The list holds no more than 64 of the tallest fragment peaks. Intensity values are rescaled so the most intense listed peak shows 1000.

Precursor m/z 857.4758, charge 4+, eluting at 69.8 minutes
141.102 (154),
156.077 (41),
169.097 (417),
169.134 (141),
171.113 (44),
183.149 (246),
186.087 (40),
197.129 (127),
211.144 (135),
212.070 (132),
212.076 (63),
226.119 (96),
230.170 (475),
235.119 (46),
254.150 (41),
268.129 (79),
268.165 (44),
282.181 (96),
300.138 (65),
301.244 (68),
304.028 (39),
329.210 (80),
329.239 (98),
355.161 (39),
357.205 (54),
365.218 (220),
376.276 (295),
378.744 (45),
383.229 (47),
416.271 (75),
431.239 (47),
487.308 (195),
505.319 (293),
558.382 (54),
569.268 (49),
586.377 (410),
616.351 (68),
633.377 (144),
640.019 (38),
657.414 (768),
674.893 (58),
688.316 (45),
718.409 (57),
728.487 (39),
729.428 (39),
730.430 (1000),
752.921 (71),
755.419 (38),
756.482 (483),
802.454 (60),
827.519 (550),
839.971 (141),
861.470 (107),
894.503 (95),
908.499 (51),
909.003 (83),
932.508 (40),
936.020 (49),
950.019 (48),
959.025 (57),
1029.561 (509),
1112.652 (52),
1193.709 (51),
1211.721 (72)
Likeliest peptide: (+229.16)-VSAVAVAPTSVHSSVGHTPIATVPAMPQEK(+229.16)
Confidence: 99%
PTMs: a TMT 6/10/11-plex tag on the N-terminus and a TMT 6/10/11-plex tag on K30; Chemical formula: C146[13C]8H254N38[15N]2O45S; Monoisotopic mass: 3425.8747 Da; Precursor error: -0.2 ppm; Cleavages seen: 21 of 29; Taxon: Mus musculus
Identified fragments: [(141.102, "int. AP-CO"), (169.097, "int. AP"), (169.134, "int. VP-CO"), (171.113, "int. AV"), (183.149, "int. PI-CO"), (197.129, "int. VP"), (211.144, "int. PI"), (226.119, "int. PQ"), (230.170, "intact tag"), (268.165, "int. VAP"), (282.181, "int. PIA"), (300.138, "int. PAM"), (301.244, "a1"), (329.239, "b1"), (355.161, "int. PQE"), (357.205, "y4-NH3^2"), (376.276, "y1"), (383.229, "int. TPIA"), (416.271, "b2"), (431.239, "y5^2"), (487.308, "b3"), (505.319, "y2"), (558.382, "a4"), (586.377, "b4"), (616.351, "y3-NH3"), (633.377, "y3"), (657.414, "b5"), (674.893, "b12^2"), (718.409, "b13^2"), (728.487, "a6"), (730.430, "y4"), (752.921, "b14-H2O^2"), (756.482, "b6"), (802.454, "b15-H2O^2"), (827.519, "b7"), (839.971, "b16^2"), (861.470, "y5"), (908.499, "b17^2"), (909.003, "b17^2 13C"), (932.508, "y6"), (950.019, "b18-H2O^2"), (959.025, "b18^2"), (1029.561, "y7"), (1112.652, "b10"), (1193.709, "b11-H2O"), (1211.721, "b11")]

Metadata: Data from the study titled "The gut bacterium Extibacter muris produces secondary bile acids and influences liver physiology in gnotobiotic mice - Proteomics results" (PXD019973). Sample from Mus musculus. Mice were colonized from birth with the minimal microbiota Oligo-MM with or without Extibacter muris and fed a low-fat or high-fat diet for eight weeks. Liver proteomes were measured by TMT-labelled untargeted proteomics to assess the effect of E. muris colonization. Experimental condition: material: liver. The digestion used trypsin. Recorded on Q Exactive HF.